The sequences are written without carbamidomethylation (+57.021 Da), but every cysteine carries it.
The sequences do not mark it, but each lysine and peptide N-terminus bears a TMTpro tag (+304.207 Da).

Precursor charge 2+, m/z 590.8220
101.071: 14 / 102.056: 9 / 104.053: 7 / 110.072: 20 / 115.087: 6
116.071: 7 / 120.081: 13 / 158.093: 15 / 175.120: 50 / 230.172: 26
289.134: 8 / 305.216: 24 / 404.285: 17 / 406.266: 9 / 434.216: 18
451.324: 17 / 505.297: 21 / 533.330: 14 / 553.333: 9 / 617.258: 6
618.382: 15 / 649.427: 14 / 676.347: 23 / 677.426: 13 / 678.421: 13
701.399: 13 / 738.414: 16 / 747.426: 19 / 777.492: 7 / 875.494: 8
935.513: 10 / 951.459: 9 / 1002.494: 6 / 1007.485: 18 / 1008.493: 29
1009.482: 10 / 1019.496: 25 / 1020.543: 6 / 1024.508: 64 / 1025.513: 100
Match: AELEQMR
Probability correct: 0.95
Formula: C43[13C]7H86N12[15N]2O16S
Source protein: Liprin-alpha 1 (Ppfia1, B8QI33)
Location: 533-539
Protein's organism: Mus musculus
Stretches of unproven order: A1-E2, Q5-M6
Fragment ions: 175.12 [y1] | 305.22 [cleaved tag] | 676.35 [y5] | 505.30 [b2] | 747.43 [b4] | 434.22 [y3] | 618.38 [b3] | 158.09 [y1-NH3] | 101.07 [Q immonium] | 102.06 [E immonium] | 289.13 [y2-NH3] | 104.05 [M immonium]

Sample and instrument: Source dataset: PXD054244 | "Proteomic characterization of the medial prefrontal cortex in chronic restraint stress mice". In terms of species, the sample is from Mus musculus. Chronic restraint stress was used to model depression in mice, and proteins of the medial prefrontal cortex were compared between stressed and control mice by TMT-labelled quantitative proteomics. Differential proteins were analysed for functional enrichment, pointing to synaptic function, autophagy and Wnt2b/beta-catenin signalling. The sample: material: medial prefrontal cortex. The proteins were cleaved with trypsin. The instrument used was Orbitrap Fusion Lumos.